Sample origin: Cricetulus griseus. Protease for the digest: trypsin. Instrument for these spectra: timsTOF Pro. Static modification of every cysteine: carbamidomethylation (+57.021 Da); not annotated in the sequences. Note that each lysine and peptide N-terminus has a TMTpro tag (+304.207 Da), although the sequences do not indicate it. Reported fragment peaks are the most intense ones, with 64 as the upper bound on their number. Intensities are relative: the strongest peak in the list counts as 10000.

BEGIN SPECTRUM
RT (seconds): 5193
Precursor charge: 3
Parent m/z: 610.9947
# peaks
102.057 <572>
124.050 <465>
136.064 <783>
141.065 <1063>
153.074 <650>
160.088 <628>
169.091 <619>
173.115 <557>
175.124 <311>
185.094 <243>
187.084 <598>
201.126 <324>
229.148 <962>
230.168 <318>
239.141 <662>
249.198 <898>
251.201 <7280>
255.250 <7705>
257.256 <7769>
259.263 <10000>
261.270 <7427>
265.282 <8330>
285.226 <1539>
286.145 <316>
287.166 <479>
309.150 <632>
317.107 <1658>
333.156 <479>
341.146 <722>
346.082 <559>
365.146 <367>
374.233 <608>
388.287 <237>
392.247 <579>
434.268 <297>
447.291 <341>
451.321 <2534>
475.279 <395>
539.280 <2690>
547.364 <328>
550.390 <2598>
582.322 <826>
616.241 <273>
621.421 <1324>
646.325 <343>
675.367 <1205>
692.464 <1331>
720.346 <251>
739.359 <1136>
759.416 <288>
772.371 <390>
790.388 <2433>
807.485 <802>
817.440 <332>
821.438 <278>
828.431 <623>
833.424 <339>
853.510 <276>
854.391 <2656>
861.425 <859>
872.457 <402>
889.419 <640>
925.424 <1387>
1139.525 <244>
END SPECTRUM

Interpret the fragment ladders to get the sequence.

For precursor m/z 610.9947 and charge 3+: neutral mass 1829.962 Da.

y series, reading in from the C-terminus, initial value water plus a proton (19.018):
y1 451.321: +432.303 = K(+304.21)
y2 550.390: +99.069 = V
y3 621.421: +71.031 = A
y4 692.464: +71.043 = A
y5 807.485: +115.021 = D
How far from the last y ion to MH+? 1023.48 = a stretch that the mass alone does not identify

b series, N-terminal residue first, counted from a proton (1.007):
b1 392.247: +391.240 = S with the terminal +304.21
b2 539.280: +147.033 = M(+15.99)
b4 739.359: +200.079 = tentatively A + E, order unknown
b5 854.391: +115.032 = D
b6 925.424: +71.033 = A
b8 1139.525: +214.101 = tentatively D + V, order unknown

Across the two ladders, b 925.424 to the complement of y 807.485: 99.07 = V

Partial sequence: SM[Oxidation][200.079]DAVDAAVK.

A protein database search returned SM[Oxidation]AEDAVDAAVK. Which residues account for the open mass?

AE accounts for the 200.079 gap (calc. 200.080).
The whole peptide comes to 1829.969 Da, against 1829.962 measured.

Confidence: 99%
Peak assignments: 392.247 (b1); 451.321 (y1); 539.280 (b2); 550.390 (y2); 582.322 (a3); 621.421 (y3); 675.367 (b4-CH4SO); 692.464 (y4); 739.359 (b4); 790.388 (b5-CH4SO); 807.485 (y5); 854.391 (b5); 861.425 (b6-CH4SO); 925.424 (b6); 1139.525 (b8)